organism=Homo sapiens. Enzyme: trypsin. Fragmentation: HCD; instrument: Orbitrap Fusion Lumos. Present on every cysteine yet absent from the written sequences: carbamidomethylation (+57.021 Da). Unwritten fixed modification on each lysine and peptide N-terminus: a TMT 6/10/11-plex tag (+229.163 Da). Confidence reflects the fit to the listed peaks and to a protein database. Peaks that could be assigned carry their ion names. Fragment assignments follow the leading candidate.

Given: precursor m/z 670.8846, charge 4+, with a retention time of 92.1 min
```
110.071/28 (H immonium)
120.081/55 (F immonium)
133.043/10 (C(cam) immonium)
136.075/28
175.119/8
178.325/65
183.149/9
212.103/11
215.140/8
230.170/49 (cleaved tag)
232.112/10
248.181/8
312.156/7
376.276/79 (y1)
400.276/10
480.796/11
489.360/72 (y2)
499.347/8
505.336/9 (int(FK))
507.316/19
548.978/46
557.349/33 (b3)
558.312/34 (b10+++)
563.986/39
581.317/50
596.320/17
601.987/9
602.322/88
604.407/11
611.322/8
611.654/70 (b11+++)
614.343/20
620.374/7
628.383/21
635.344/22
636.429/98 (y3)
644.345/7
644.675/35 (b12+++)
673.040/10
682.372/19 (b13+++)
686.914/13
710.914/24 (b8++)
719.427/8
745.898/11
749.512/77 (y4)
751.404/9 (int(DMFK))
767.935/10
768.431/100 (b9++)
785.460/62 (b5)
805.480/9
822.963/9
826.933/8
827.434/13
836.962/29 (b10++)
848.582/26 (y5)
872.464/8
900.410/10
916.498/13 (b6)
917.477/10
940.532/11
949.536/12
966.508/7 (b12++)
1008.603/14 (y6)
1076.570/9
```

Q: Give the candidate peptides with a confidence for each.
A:
- VIDLDMFKDHCVLFLK - secure

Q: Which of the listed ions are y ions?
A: y1, y2, y3, y4, y5 and y6.

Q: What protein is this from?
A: Prolyl endopeptidase-like (PREPL, Q4J6C6), residues 349 to 364.

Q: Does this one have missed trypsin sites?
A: 1 missed, following K8.